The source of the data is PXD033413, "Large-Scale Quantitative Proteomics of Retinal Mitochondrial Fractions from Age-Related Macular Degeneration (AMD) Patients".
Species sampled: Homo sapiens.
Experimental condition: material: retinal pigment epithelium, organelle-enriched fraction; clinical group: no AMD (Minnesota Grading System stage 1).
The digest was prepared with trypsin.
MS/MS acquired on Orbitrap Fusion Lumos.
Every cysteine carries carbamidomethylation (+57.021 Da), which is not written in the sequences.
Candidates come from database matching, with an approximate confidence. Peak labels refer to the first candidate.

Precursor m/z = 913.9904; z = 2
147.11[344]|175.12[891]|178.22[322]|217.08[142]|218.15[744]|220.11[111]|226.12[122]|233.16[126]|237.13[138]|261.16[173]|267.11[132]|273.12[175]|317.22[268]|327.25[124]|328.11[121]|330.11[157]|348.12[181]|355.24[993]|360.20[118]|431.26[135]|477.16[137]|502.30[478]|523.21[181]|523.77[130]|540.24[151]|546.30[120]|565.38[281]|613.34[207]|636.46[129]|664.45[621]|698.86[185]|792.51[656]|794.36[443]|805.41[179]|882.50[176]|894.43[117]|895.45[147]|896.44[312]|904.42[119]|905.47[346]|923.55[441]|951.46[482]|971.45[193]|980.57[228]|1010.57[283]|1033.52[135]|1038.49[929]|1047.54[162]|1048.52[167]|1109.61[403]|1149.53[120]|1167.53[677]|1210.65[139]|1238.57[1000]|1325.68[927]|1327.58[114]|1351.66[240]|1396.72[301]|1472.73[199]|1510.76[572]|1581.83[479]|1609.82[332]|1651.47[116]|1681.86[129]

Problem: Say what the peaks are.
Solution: y1 +K = 147.11 | y2 +A = 218.15 | y3 +V = 317.22 | y4 +N = 431.26 | y5 +A = 502.30 | y9 = 904.42 | y14 = 1472.73 | b3 +RVV = 355.24 | b5 +PL = 565.38 | b6 +V = 664.45 | b7 +Q = 792.51 | b8 +M = 923.55 | b9 +G = 980.57 | b10 +E = 1109.61 | b11 +T = 1210.65 | b12 +D = 1325.68 | b13 +A = 1396.72 | b13++ = 698.86 | b14 +N = 1510.76 | b15 +V = 1609.82 | b15++ = 805.41 | b10-H2O++ = 546.30 | a3 = 327.25 | a15 = 1581.83 | parent-NH3++ = 905.47 | internal-TD = 217.08

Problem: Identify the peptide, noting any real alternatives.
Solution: RVVPLVQMGETDANVAK - 99%

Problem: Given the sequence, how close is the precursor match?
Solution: Taking 913.9933 as the calculated m/z, the error equals -3.2 ppm.